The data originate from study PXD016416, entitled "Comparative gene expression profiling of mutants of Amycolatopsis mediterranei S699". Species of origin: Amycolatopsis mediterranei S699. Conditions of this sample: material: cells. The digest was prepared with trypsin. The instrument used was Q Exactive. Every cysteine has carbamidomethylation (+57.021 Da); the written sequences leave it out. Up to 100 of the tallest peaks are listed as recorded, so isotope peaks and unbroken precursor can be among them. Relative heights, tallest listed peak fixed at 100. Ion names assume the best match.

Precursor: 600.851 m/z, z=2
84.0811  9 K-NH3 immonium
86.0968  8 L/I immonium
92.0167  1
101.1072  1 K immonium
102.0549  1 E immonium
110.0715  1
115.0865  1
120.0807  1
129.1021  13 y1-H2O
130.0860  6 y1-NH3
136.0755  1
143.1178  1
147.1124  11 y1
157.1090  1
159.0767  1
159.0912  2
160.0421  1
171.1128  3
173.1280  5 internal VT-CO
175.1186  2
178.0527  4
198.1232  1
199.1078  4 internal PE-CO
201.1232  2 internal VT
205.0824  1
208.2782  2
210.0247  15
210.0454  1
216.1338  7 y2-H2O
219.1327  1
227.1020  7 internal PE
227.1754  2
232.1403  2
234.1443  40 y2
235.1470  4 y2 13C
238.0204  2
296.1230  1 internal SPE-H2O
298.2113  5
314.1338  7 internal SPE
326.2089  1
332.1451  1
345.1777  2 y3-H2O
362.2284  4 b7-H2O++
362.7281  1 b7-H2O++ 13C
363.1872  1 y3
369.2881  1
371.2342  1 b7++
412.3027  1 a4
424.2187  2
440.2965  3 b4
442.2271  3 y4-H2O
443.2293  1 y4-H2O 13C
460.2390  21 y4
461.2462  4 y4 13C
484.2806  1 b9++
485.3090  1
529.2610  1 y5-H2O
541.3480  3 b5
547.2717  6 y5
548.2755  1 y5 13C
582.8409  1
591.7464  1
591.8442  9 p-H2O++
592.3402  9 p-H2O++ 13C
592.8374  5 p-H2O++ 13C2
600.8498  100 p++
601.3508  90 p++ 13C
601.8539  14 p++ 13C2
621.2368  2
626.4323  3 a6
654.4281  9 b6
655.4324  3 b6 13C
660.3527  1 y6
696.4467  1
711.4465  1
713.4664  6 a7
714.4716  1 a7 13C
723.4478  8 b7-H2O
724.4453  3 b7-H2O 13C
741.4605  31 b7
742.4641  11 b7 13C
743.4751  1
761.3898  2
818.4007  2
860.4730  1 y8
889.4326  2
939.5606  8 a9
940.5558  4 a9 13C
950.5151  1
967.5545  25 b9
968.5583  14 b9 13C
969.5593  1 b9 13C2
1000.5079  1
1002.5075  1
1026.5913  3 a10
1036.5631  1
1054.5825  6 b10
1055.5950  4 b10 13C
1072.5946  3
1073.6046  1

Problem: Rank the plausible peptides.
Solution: RAIVTLSPESK - very strong

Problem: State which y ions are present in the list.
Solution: y1, y2, y3, y4, y5, y6 and y8.